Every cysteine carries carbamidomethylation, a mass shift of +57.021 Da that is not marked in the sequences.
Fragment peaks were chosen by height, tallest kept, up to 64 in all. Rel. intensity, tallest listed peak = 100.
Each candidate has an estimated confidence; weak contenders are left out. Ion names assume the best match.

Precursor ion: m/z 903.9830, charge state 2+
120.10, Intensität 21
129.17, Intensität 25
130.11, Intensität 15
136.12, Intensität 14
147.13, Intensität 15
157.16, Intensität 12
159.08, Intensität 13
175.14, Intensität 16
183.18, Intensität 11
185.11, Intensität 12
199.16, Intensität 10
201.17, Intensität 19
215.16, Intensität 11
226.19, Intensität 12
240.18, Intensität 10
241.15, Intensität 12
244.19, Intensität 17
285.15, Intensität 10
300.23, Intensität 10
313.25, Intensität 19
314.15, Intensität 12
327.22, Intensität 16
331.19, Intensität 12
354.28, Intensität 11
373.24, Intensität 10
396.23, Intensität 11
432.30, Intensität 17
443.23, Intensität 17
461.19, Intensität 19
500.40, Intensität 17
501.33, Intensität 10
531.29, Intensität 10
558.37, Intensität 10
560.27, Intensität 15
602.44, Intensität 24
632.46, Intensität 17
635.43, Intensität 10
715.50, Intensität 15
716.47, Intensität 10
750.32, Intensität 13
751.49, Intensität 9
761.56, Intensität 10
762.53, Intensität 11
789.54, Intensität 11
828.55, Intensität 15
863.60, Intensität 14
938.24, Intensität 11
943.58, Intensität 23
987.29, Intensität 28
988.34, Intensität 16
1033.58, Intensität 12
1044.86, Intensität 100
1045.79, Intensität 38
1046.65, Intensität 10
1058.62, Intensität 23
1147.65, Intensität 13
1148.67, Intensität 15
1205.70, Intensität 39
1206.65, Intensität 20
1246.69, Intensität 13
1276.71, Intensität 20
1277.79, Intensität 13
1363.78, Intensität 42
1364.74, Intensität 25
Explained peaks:
  175.14 y1
  432.30 y4
  715.50 y7
  828.55 y8
  943.58 y9
  1058.62 y10
  1205.70 y11
  1276.71 y12
  1363.78 y13
  201.17 b2
  531.29 b6
  157.16 y1-H2O
  183.18 b2-H2O
  240.18 b3-H2O
  327.22 b4-H2O or y3-H2O
  602.44 y6 or b7
  120.10 imm(F)
  1206.65 y11+i
  1277.79 y12+i
  1364.74 y13+i
Best hit: ISGSVSAFDDLLGISAVR, 99%
Molecular formula: C79H131N21O27 | Theoretical neutral mass: 1805.9523 Da | Precursor mass error: -0.5 ppm | Explained intensity: 36% | Bond coverage: 10 of 17 | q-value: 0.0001 | Organism: Exaiptasia diaphana | Order not fixed by the main ion series: I1-S2, G3-V5, L12-I14, S15-V17

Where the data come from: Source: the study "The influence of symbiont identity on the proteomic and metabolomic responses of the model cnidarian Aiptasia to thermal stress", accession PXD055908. Organism(s): Exaiptasia diaphana. Recorded for this sample: material: host tissue fraction (symbionts removed). The protease used was trypsin. The instrument in this experiment was Orbitrap Fusion Lumos; ions were fragmented by HCD. Low-resolution MS/MS; allow 0.5 m/z on fragment masses.